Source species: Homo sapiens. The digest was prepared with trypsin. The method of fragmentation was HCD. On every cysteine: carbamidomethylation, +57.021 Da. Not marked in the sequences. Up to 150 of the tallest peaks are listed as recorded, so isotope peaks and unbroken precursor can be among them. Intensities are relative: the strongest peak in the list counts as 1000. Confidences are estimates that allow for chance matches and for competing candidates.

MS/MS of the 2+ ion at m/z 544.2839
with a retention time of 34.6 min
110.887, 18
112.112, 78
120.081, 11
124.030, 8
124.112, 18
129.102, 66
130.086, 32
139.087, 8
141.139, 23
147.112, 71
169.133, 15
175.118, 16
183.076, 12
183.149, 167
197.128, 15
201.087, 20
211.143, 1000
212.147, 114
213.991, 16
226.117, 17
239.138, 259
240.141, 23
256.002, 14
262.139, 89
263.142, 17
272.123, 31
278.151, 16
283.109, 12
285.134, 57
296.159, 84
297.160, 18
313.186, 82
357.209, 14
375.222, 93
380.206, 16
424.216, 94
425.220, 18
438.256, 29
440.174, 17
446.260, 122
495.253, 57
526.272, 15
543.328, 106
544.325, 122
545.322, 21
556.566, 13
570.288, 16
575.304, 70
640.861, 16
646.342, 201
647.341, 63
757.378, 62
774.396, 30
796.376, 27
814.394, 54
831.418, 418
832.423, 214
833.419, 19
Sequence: [Acetyl]-TLGQAEALDK (almost certain, 99%)
Modifications: acetylation on the N-terminus; Formula: C46H78N12O18; Theoretical neutral mass: 1086.5557 Da; Error: -2.3 ppm; Matched intensity: 50%; Taxon: Homo sapiens; Observed mass: 1086.553 Da; Stretches of unproven order: T1-L2
Identified fragments:
129.102,y1-H2O
130.086,y1-NH3
147.112,y1
183.076,internal AE-H2O
201.087,internal AE
239.138,b2-H2O
240.141,b2-H2O isotope
262.139,y2
263.142,y2 isotope
272.123,internal AEA
296.159,b3-H2O
297.160,b3-H2O isotope
357.209,y3-H2O
375.222,y3
424.216,b4-H2O
425.220,b4-H2O isotope
446.260,y4
495.253,b5-H2O
575.304,y5
646.342,y6
647.341,y6 isotope
774.396,y7
814.394,y8-NH3
831.418,y8
832.423,y8 isotope
833.419,y8 2nd isotope